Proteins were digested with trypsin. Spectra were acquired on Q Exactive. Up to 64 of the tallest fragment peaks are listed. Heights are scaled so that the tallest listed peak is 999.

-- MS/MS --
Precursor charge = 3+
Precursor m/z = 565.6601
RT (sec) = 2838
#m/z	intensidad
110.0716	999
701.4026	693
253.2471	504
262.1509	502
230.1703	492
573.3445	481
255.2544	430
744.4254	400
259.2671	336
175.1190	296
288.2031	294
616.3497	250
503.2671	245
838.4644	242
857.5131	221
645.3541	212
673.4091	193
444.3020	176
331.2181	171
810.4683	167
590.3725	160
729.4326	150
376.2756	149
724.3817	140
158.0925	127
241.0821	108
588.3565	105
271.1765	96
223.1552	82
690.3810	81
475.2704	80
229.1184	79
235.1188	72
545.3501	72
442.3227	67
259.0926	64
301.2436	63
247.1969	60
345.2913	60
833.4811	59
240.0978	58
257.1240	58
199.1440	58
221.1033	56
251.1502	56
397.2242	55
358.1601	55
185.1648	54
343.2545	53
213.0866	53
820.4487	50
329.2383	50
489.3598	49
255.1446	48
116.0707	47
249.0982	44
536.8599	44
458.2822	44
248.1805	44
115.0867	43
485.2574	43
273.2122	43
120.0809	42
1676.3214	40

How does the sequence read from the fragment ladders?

The precursor at m/z 565.6601, charge 3+, has a neutral mass of 1693.958 Da.

y ladder as read from the C-terminus, with water plus a proton (19.018) as the base:
y1 175.1190: +156.1012 = R
y2 288.2031: +113.0841 = L/I
y ion 645.3541: +357.1510 = an open gap
y ion 744.4254: +99.0713 = V
y ion 857.5131: +113.0877 = L/I
Intact peptide (MH+) less the final y ion: 837.45 = an open gap

We read the b series from the N-terminus, starting from a proton (1.007):
b1 331.2181: +330.2108 = T with the terminal +229.16
b2 444.3020: +113.0839 = L/I
b3 573.3445: +129.0425 = E
b4 701.4026: +128.0581 = Q
b5 838.4644: +137.0618 = H

These singly charged ions give only part of the sequence: [TMT6plex]-TLEQHLV[357.1510]LR. Read L as L or I.

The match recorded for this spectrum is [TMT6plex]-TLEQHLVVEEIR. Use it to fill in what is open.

357.1510 Da is VEE, whose residues add up to 357.154.
The whole peptide comes to 1693.957 Da, against 1693.958 measured.

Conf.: 99%
Interpreted peaks: 175.12 y1, 288.20 y2, 645.35 y5, 744.43 y6, 857.51 y7, 331.22 b1, 444.30 b2, 573.34 b3, 701.40 b4, 838.46 b5, 158.09 y1-NH3, 271.18 y2-NH3, 820.45 b5-H2O, 545.35 a3, 673.41 a4, 810.47 a5, 199.14 int. VV, 223.16 int. HL-CO, 229.12 int. VE, 241.08 int. EE-H2O, 251.15 int. HL, 259.09 int. EE, 358.16 int. VEE, 110.07 imm H, 230.17 cleaved tag